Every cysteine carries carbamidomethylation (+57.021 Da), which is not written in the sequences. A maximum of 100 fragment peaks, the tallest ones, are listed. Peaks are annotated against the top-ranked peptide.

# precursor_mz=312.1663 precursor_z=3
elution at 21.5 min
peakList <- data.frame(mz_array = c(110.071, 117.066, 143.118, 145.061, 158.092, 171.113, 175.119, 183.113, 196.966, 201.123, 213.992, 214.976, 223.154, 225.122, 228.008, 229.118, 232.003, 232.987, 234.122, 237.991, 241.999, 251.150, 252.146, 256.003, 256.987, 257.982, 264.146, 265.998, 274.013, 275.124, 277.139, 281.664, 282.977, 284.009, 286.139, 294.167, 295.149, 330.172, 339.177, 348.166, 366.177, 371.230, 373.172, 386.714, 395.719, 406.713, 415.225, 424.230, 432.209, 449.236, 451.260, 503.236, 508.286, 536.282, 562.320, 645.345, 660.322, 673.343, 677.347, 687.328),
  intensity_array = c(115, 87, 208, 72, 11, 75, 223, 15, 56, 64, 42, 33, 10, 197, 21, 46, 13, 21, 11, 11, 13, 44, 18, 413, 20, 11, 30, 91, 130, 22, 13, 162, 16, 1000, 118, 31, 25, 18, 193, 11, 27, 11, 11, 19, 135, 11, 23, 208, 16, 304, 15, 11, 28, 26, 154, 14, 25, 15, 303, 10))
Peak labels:
- y1 +R, 175.119
- y3 +HH, 449.236
- y3++, 225.122
- y4 +L, 562.320
- y4++, 281.664
- y5 +D, 677.347
- y5++, 339.177
- y6++ +L, 395.719
- y7++ +G, 424.230
- b2 +SG, 145.061
- b4 +LD, 373.172
- y1-NH3, 158.092
- y2-H2O, 294.167
- y2-NH3, 295.149
- y3-NH3, 432.209
- y5-NH3, 660.322
- y5-H2O++, 330.172
- y6-H2O++, 386.714
- y7-H2O++, 415.225
- a2, 117.066
- GL-CO internal, 143.118
- GL internal, 171.113
- LD-CO internal, 201.123
- LH-CO internal, 223.154
- LD internal, 229.118
- LH internal, 251.150
- HH internal, 275.124
- GLD internal, 286.139
- DLH internal, 366.177
- DLHH internal, 503.236
- H immonium, 110.071
What it could be: {"SGLDLHHR": "confident, 99%"}
Modifications: none | Theoretical neutral mass: 933.4781 Da | Share of listed intensity explained: 58% | From protein: Zinc finger protein 223 (ZNF223, Q9UK11) | Location: 385-392 | Organism: Homo sapiens | Observed mass: 933.477 Da | Order not fixed by the main ion series: none

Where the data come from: The sample was sourced from Homo sapiens. Proteins were subjected to digestion with trypsin. Fragmentation = HCD.